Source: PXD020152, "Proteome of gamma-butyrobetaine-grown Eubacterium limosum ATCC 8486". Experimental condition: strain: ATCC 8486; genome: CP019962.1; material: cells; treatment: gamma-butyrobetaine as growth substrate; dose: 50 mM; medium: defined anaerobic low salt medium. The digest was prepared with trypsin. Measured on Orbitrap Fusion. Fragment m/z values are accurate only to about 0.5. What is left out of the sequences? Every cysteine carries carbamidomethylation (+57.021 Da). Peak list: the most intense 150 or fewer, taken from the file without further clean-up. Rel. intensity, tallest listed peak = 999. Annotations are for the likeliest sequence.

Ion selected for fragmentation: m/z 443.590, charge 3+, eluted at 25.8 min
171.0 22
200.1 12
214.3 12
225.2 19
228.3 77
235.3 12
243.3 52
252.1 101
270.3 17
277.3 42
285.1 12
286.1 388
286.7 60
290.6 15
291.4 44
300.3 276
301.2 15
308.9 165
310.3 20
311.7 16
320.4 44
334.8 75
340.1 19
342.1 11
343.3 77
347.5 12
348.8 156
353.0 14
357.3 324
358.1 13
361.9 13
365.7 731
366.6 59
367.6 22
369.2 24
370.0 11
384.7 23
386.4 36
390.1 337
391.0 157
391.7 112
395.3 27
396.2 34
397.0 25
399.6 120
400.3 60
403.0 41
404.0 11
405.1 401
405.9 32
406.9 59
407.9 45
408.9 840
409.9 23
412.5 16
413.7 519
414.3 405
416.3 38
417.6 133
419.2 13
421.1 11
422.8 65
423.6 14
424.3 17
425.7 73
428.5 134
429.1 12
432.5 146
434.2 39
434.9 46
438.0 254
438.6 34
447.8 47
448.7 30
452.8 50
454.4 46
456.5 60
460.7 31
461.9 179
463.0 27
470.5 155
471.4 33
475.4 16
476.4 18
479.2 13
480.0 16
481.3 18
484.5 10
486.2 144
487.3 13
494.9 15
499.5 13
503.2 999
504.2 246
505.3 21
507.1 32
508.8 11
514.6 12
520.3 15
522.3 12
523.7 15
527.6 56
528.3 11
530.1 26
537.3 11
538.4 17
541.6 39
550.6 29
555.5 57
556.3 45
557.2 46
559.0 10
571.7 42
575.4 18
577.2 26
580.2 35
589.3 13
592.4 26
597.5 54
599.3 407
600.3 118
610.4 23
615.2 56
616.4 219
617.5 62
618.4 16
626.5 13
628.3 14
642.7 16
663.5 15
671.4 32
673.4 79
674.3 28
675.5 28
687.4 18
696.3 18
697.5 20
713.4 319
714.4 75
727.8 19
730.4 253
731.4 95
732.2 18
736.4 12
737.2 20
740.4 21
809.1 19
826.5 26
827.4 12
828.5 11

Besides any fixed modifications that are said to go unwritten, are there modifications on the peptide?
None.

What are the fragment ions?
390.1 (y3), 503.2 (y4), 616.4 (y5), 308.9 (y5++), 730.4 (y6), 365.7 (y6++), 486.2 (b4), 599.3 (b5), 300.3 (b5++), 713.4 (b6), 413.7 (b7++), 470.5 (b8++), 252.1 (y4++ or b2-H2O), 357.3 (b6++ or a3), 487.3 (b4 13C), 504.2 (y4 13C), 600.3 (b5 13C), 617.5 (y5 13C), 714.4 (b6 13C), 731.4 (y6 13C)

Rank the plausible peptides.
  IRDTLNIINEK: 0.99

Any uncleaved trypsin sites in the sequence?
1; cleavage was missed after R2.

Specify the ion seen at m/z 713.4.
The peak at m/z 713.4 is assigned to b6, which represents the first 6 residues (IRDTLN), charge 1+.

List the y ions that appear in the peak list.
y3, y4, y5 and y6.

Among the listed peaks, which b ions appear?
b4, b5, b6, b7 and b8.